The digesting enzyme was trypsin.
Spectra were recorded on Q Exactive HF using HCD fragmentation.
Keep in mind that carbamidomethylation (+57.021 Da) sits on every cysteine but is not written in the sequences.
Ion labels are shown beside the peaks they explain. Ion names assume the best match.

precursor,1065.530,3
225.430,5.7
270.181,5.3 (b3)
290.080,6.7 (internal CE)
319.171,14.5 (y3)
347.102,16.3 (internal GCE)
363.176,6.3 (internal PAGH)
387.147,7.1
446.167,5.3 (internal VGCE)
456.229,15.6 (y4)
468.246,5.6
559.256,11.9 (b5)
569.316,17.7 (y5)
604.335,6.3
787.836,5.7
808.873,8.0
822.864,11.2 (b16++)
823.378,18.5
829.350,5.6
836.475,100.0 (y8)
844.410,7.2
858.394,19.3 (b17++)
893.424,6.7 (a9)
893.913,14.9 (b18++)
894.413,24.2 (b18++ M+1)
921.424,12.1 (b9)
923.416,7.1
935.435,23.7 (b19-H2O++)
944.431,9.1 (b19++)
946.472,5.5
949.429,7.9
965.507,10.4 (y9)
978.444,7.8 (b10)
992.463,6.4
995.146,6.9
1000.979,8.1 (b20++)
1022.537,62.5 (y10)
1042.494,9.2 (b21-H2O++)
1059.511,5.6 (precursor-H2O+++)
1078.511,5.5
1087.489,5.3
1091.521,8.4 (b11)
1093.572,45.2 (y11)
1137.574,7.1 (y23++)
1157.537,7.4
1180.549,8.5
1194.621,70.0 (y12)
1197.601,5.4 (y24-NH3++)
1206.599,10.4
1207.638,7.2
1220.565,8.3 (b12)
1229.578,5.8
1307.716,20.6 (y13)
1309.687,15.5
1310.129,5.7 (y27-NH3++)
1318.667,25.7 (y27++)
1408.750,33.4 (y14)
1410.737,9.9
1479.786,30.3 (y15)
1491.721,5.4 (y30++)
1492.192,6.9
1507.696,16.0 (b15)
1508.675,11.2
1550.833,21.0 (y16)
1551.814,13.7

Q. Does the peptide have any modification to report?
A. None.

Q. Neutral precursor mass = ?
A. Taking the proton mass 1.00728 off the m/z and then multiplying by 3 gives 3193.568 Da.

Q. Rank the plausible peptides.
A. LVGCEPAGHGIETGEHAATLTAGEPGILHGSR
Confidence: 0.99

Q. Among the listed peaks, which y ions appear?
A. y3, y4, y5, y8, y9, y10, y11, y12, y13, y14, y15, y16, y23, y27 and y30.

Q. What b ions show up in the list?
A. b3, b5, b9, b10, b11, b12, b15, b16, b17, b18, b19 and b20.

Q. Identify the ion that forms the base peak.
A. Assignment for m/z 836.475: y8, i.e. the last 8 residues (PGILHGSR), charge 1+.